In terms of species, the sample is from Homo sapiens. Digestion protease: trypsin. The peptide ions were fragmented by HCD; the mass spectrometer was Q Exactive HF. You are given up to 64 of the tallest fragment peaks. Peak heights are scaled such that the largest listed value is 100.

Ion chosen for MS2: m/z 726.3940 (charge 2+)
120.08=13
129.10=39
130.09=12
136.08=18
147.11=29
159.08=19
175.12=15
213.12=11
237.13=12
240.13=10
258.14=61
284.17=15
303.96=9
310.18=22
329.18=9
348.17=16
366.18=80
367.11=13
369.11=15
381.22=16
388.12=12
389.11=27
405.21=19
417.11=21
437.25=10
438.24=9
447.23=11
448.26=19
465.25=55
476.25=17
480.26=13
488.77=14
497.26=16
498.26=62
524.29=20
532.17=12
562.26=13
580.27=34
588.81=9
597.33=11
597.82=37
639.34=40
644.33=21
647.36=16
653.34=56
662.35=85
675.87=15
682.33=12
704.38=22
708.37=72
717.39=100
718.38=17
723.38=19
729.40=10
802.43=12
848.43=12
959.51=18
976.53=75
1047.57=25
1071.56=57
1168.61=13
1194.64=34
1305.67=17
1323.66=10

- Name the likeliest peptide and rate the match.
  TGVFAPRPSTGPHK
Estimated confidence: 0.99

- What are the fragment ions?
  p-H2O^2 at 717.39; y9 at 976.53; b3 at 258.14; b11 at 1071.56; b13^2 at 653.34; y1-H2O at 129.10; y11^2 at 597.82; y11 at 1194.64; y1 at 147.11; y10 at 1047.57; b13-H2O^2 at 644.33; y10^2 at 524.29; b4 at 405.21; a5 at 448.26; y7 at 723.38; b2 at 159.08; y9-NH3 at 959.51; b5 at 476.25; b13 at 1305.67; y12^2 at 647.36; y3 at 381.22; y13^2 at 675.87; y2 at 284.17; y9^2 at 488.77; y9-NH3^2 at 480.26; b12 at 1168.61; F immonium at 120.08; y1-NH3 at 130.09; b7 at 729.40; b3-H2O at 240.13; y4 at 438.24; y11-H2O^2 at 588.81

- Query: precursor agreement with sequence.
  The calculated m/z comes out at 726.3913, for an error of +3.7 ppm.

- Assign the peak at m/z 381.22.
  The ion y3 accounts for m/z 381.22: the last 3 residues (PHK), charge 1+.

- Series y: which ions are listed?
  y1, y2, y3, y4, y7, y9, y10, y11, y12 and y13.

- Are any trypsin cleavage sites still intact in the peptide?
  It has none.